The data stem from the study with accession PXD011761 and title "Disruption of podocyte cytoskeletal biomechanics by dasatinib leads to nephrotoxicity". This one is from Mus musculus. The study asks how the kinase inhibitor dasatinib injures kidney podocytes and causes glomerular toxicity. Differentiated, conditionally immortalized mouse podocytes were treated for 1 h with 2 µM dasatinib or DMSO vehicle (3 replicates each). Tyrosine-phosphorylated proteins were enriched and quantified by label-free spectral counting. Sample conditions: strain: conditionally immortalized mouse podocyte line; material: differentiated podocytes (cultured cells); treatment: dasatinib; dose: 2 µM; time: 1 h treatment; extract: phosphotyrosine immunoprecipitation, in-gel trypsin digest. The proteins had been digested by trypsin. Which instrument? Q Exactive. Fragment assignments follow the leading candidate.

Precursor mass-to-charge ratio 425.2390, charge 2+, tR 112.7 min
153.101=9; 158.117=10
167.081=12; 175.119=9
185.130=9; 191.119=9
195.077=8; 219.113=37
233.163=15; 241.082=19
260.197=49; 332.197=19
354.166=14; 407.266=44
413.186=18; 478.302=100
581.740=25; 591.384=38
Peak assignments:
260.197,y2 +LK
407.266,y3 +F
478.302,y4 +A
591.384,y5 +I
241.082,b2-H2O
354.166,b3-H2O
185.130,internal IA
191.119,internal AF-CO
219.113,internal AF
332.197,internal IAF
What it could be:
  EEIAFLK | 0.60
  EELAFLK | 0.35
These differ only by I and L, which have the same mass.
Measured neutral mass: 848.463 Da